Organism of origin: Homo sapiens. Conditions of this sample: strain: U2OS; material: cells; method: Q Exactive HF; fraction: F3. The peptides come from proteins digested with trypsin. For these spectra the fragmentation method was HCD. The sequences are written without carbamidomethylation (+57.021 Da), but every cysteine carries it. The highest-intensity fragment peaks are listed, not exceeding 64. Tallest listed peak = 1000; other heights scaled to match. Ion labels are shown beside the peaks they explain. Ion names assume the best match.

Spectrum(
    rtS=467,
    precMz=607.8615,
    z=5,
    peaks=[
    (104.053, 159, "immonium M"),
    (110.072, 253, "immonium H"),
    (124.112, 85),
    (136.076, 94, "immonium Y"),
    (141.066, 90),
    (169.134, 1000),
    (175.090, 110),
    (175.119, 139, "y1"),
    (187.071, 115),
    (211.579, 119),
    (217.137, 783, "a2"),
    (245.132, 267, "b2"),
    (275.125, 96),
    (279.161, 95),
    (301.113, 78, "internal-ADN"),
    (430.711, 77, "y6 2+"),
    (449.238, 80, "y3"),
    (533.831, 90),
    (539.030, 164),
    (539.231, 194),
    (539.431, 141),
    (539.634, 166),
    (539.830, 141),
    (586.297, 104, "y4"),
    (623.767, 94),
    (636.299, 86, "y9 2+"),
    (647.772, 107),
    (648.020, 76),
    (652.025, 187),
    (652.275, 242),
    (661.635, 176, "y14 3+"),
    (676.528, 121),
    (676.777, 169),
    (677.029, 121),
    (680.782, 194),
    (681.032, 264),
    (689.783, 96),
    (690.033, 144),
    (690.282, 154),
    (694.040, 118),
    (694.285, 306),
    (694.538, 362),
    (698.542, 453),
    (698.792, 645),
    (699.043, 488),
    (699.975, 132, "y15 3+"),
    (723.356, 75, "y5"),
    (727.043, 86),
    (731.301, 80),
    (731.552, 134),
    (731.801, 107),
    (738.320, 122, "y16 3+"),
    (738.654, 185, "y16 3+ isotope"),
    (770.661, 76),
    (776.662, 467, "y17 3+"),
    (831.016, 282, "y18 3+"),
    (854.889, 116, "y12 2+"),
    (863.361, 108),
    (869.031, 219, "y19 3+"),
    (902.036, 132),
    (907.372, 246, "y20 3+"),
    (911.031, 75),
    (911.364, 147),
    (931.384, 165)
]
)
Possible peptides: {"LMADNYDDDHHHYHHHHHHHHHR": 0.99}
Mods: none | Chemical formula: C130H167N51O35S | Cleavages seen: 15 of 22 | Protein match: ERC protein 2 (ERC2, O15083) | Protein positions: 911-933 | Observed mass: 3034.271 Da | Residues the ladder does not order: L1-M2, H12-H14